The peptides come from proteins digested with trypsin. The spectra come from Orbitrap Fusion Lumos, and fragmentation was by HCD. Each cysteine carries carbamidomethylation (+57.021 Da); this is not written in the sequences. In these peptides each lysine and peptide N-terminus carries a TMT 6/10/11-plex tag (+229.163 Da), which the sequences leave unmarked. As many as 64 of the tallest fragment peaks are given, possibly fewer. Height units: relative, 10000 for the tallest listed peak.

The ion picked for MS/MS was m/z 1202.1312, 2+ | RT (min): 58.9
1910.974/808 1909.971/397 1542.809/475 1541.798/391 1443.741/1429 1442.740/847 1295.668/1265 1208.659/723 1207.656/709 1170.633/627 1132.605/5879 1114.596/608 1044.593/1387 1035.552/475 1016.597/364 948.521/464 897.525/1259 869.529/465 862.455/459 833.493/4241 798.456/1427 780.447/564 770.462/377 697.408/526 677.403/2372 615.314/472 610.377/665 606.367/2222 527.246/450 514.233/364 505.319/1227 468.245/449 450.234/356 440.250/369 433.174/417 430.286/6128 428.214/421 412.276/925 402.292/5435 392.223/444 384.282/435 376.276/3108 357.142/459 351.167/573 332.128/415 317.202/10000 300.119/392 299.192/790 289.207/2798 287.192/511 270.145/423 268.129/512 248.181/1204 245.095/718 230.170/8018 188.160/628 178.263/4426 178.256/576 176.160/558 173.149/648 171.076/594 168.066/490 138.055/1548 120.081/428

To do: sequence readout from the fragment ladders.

The neutral mass calculated from the precursor m/z 1202.1312 and charge 2+ is 2402.248 Da.

Series: y; read from: C-terminus; start: water plus a proton (19.018):
y1 376.276: +357.258 = K(+229.16)
y2 505.319: +129.043 = E
y3 606.367: +101.048 = T
y4 677.403: +71.036 = A
y ion 833.493: +156.090 = a gap that could be R, or G + V
y ion 948.521: +115.028 = D
y ion 1035.552: +87.031 = S
y ion 1132.605: +97.053 = P
y ion 1295.668: +163.063 = Y
y ion 1442.740: +147.072 = F
y ion 1541.798: +99.058 = V
Gap between the last y ion and the whole peptide (MH+): 861.46 = unidentified residues

b-ion series, N-terminus onward, starting at 1.007 (a proton):
b1 317.202: +316.195 = S with the terminal +229.16
b2 430.286: +113.084 = L/I
b ion 862.455: +432.169 = unidentified residues

What the steps support is SL[432.169]VFYPSD[156.090]ATEK; they leave the rest open. Read L as L or I.

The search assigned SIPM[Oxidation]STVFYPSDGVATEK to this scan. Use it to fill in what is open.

432.169 = PM[Oxidation]ST (calculated 432.168)
156.090 = GV (calculated 156.090)
Peptide mass: 2402.245 Da (calculated).

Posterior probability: 0.99
Peak annotations: y1 +K = 376.28 | y2 +E = 505.32 | y3 +T = 606.37 | y4 +A = 677.40 | y6 +GV = 833.49 | y7 +D = 948.52 | y8 +S = 1035.55 | y9 +P = 1132.61 | y10 +Y = 1295.67 | y11 +F = 1442.74 | y12 +V = 1541.80 | b1 +S = 317.20 | b2 +I = 430.29 | b6 = 862.46 | y9-H2O = 1114.60 | y16-CH4SO = 1909.97 | b2-H2O = 412.28 | b4-CH4SO = 610.38 | b5-CH4SO = 697.41 | b6-CH4SO = 798.46 | b7-CH4SO = 897.53 | b8-CH4SO = 1044.59 | b9-CH4SO = 1207.66 | a1 = 289.21 | a2 = 402.29 | internal-PM[Oxidation] = 245.10 | internal-PSD = 300.12 | internal-PM[Oxidation]S = 332.13 | internal-PSDG = 357.14 | internal-PM[Oxidation]ST = 433.17 | internal-PSDGVA = 527.25 | immonium F = 120.08 | whole tag = 230.17 | b9-CH4SO 13C = 1208.66 | y11 13C = 1443.74 | y12 13C = 1542.81 | y16-CH4SO 13C = 1910.97